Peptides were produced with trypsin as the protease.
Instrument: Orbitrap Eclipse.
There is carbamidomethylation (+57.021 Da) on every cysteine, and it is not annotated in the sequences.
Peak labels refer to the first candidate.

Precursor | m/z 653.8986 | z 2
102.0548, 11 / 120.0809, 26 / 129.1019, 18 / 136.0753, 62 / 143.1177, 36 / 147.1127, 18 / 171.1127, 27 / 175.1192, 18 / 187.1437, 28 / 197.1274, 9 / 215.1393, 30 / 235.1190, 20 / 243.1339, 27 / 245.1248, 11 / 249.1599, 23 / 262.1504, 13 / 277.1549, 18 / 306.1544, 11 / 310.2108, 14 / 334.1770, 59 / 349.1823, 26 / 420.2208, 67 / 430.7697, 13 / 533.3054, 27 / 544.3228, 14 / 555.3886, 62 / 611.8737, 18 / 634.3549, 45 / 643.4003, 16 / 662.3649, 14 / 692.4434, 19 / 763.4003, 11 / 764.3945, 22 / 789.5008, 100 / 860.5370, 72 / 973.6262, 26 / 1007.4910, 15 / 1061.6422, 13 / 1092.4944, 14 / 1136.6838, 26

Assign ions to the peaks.
129.10 y1-H2O
136.08 imm Y
143.12 a2
147.11 y1
171.11 b2
235.12 internal-PH
249.16 internal-YI-CO
277.15 internal-YI
306.15 internal-APH
310.21 internal-PLV
334.18 b3
430.77 y8++
544.32 internal-PHPLV
555.39 y5
692.44 y6
789.50 y7
860.54 y8
973.63 y9
1136.68 y10

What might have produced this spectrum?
{"AVYIAPHPLVVK": "99%"}

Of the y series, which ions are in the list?
y1, y5, y6, y7, y8, y9 and y10.

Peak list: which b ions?
b2 and b3.

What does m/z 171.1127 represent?
Identity of m/z 171.1127: b2 - the first 2 residues (AV), charge 1+.

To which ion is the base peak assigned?
That's y7 at m/z 789.5008, in other words the last 7 residues (PHPLVVK), charge 1+.